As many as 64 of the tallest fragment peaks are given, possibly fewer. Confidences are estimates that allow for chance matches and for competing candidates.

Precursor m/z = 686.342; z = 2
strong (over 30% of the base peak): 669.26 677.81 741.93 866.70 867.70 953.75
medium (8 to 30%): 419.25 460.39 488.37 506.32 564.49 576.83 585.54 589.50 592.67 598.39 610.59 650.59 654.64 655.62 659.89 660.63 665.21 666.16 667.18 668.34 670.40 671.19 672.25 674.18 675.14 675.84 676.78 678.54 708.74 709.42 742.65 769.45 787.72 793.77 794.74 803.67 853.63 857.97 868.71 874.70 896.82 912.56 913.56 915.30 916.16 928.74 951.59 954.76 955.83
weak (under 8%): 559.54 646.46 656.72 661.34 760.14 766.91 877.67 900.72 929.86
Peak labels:
  419.25 b_4
  460.39 y_4
  488.37 b_5-H2O
  506.32 b_5
  559.54 y_5
  677.81 p-H2O++
  769.45 y_7
  866.70 y_8
  867.70 y_8 iso1
  912.56 b_9
  913.56 b_9 iso1
  953.75 y_9
  954.76 y_9 iso1
Proposed peptide: N(+0.98)SSESPPLVLDGR
Match confidence: 0.95
Molecular formula: C57H94N16O23
Matched intensity: 34%
Bond coverage: 5 of 12
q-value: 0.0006

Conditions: The sample comes from Selaginella moellendorffii. Sample conditions: run type: fraction series; material: green tissue; extract: native protein extract, size exclusion chromatography; fraction: SEC fraction 23. The protease used was trypsin. Instrument used: Orbitrap Fusion Lumos. Expect fragment mass errors of up to 0.5 m/z.